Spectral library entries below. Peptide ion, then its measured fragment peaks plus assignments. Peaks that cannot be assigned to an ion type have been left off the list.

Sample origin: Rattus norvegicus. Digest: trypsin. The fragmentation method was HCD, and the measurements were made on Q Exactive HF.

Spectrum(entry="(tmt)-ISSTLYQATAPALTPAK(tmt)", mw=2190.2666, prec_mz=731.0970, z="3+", ms2=[(101.072, 12, "Imm-Q"), (136.076, 60, "Imm-Y"), (141.102, 10, "int AP-CO"), (169.097, 28, "int AP"), (200.103, 5, "int QA"), (215.140, 3, "int TL"), (230.171, 19, "intact tag"), (272.687, 7, "y3²⁺"), (282.182, 15, "int PAL"), (292.129, 21, "int YQ"), (343.256, 5, "b1"), (376.276, 30, "y1"), (383.230, 9, "int PALT"), (447.315, 8, "y2"), (463.804, 3, "y7²⁺"), (517.316, 4, "b3"), (544.367, 100, "y3"), (600.357, 7, "b4-H2O"), (618.369, 24, "b4"), (645.416, 32, "y4"), (713.440, 7, "b5-H2O"), (758.502, 9, "y5"), (829.544, 4, "y6"), (894.515, 39, "b6"), (926.589, 53, "y7"), (997.630, 3, "y8"), (1022.574, 16, "b7"), (1093.609, 7, "b8"), (1176.651, 4, "b9-H2O"), (1194.663, 10, "b9"), (1247.688, 8, "b10-H2O"), (1265.705, 6, "b10")])
Est. probability: 99%

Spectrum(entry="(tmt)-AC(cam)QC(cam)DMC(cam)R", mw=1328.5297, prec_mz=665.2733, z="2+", ms2=[(104.053, 9, "Imm-M"), (112.087, 15, "Imm-R-NH3"), (133.043, 18, "Imm-C(cam)"), (158.092, 11, "y1-NH3"), (175.119, 76, "y1"), (230.171, 47, "intact tag"), (273.211, 15, "a1"), (301.209, 25, "b1"), (318.124, 30, "y2-NH3"), (335.148, 8, "y2"), (449.163, 7, "y3-NH3"), (461.236, 14, "b2"), (466.191, 100, "y3"), (561.305, 6, "a3"), (589.292, 14, "b3"), (656.762, 15, "prec-NH3²⁺"), (741.242, 7, "y5"), (749.317, 7, "b4"), (864.354, 97, "b5"), (869.302, 6, "y6"), (995.396, 23, "b6"), (1029.321, 15, "y7"), (1155.406, 13, "b7")])
Est. probability: 99%

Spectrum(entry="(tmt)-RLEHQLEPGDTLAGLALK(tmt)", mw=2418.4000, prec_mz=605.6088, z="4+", ms2=[(110.072, 18, "Imm-H"), (143.118, 5, "int GL-CO"), (171.113, 7, "int GL"), (230.171, 33, "intact tag"), (242.151, 6, "int QL"), (376.276, 100, "y1"), (489.361, 75, "y2"), (502.602, 16, "b11³⁺"), (560.396, 59, "y3"), (568.327, 22, "b7²⁺"), (673.481, 6, "y4"), (702.877, 31, "b10²⁺"), (730.510, 19, "y5"), (744.396, 40, "b11-H2O²⁺"), (753.402, 51, "b11²⁺"), (800.934, 7, "b12-H2O²⁺"), (809.940, 11, "b12²⁺"), (810.443, 13, "b12²⁺+i"), (845.458, 11, "b13²⁺"), (873.972, 45, "b14²⁺"), (893.504, 10, "b5"), (1135.648, 11, "b7")])
Est. probability: 99%